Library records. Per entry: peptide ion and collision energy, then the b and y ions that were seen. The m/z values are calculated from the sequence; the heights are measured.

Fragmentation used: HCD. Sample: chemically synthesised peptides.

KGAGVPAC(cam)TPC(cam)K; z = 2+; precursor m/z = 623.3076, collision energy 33
1117.513 | 17 "y11"
1099.502 | 3 "b11"
1060.491 | 5 "y10"
989.454 | 7 "y9"
939.472 | 1 "b10"
932.433 | 4 "y8"
842.419 | 14 "b9"
833.364 | 100 "y7"
741.371 | 3 "b8"
736.312 | 4 "y6"
665.275 | 6 "y5"
581.341 | 3 "b7"
510.303 | 1 "b6"
505.244 | 8 "y4"
421.713 | 1 "b9^2+"
417.186 | 3 "y7^2+"
413.251 | 44 "b5"
404.196 | 48 "y3"
314.182 | 5 "b4"
307.143 | 9 "y2"
291.174 | 1 "b7^2+"
257.161 | 13 "b3"
255.655 | 1 "b6^2+"
186.124 | 4 "b2"
147.113 | 5 "y1"

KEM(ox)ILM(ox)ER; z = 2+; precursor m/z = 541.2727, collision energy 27
953.443 | 100 "y7"
907.426 | 26 "b7"
824.400 | 74 "y6"
778.384 | 6 "b6"
677.365 | 47 "y5"
631.348 | 14 "b5"
564.281 | 60 "y4"
518.264 | 18 "b4"
451.197 | 28 "y3"
412.704 | 6 "y6^2+"
405.180 | 19 "b3"
304.162 | 13 "y2"
258.145 | 13 "b2"
175.119 | 65 "y1"

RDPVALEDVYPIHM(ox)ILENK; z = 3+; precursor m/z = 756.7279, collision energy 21
1368.716 | 8 "b12"
1273.661 | 15 "y10"
1158.579 | 47 "b10"
1110.598 | 90 "y9"
1061.536 | 17 "b18^2+"
1056.538 | 6 "y18^2+"
1004.514 | 72 "b17^2+"
999.024 | 26 "y17^2+"
995.516 | 60 "b9"
939.993 | 29 "b16^2+"
900.461 | 19 "y7"
896.447 | 87 "b8"
883.451 | 19 "b15^2+"
826.909 | 8 "b14^2+"
781.420 | 17 "b7"
763.402 | 12 "y6"
753.391 | 19 "b13^2+"
744.382 | 14 "y12^2+"
686.868 | 55 "y11^2+"
652.378 | 10 "b6"
637.334 | 50 "y10^2+"
628.320 | 10 "b11^2+"
616.366 | 7 "y5"
579.793 | 21 "b10^2+"
555.802 | 100 "y9^2+"
539.294 | 13 "b5"
503.282 | 11 "y4"
498.261 | 51 "b9^2+"
468.257 | 6 "b4"
450.734 | 16 "y7^2+"
448.727 | 21 "b8^2+"
391.214 | 3 "b7^2+"
390.198 | 14 "y3"
272.135 | 27 "b2"
261.156 | 49 "y2"
147.113 | 16 "y1"

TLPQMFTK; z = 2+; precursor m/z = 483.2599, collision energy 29
751.381 | 95 "y6"
718.359 | 2 "b6"
654.328 | 12 "y5"
526.269 | 15 "y4"
395.229 | 6 "y3"
376.194 | 100 "y6^2+"
248.160 | 4 "y2"
215.139 | 20 "b2"
147.113 | 4 "y1"